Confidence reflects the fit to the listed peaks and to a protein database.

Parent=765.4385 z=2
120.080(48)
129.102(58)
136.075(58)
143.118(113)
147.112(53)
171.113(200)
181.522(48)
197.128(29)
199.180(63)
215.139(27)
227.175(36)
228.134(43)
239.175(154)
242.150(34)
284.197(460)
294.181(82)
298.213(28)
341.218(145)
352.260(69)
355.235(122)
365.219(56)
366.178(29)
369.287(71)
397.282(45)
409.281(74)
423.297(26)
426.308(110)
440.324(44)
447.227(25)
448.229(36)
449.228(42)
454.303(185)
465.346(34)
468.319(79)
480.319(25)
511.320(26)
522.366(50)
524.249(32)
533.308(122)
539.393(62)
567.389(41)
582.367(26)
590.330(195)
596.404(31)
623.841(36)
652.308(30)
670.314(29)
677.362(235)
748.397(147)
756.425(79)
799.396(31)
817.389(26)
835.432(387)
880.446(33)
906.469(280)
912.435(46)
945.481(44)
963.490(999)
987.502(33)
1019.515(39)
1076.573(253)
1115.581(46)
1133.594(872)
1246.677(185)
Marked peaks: y11 963.490, y13 1133.594, b3 284.197, y9 835.432, y10 906.469, y12 1076.573, y7 677.362, b2 171.113, y6 590.330, b5 454.303, y14 1246.677, y8 748.397, int LGLG 341.218, int ALLG 355.235, y5 533.308, a2 143.118, a5 426.308, y2 294.181, a4 369.287, int LL-CO 199.180, a6 539.393, y1-H2O 129.102, y3 365.219, y1 147.112, immonium F 120.080, y13-H2O 1115.581, b4 397.282, y11-H2O 945.481, int GLG 228.134, b6 567.389, int LL 227.175, y14^2+ 623.841, int LGA 242.150, int ALL 298.213
Suggested sequence: VALLGLGASASGPAAFK (firm, 99%)
Mods: none
Molecular formula: C70H116N18O20
Precursor mass error: +0.7 ppm
Explained intensity: 82%
Bond coverage: 14 of 16
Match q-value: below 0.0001
Protein: Leucine aminopeptidase 1 (KIW84_010593, A0A9D4YLM9)
Neutral mass: 1528.862 Da
Residues the ladder does not order: V1-A2, P13-A14

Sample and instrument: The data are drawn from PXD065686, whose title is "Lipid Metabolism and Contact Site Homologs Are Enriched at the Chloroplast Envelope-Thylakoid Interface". Source organism: Lathyrus oleraceus. Peptides were produced with trypsin as the protease. Instrument: Orbitrap Eclipse.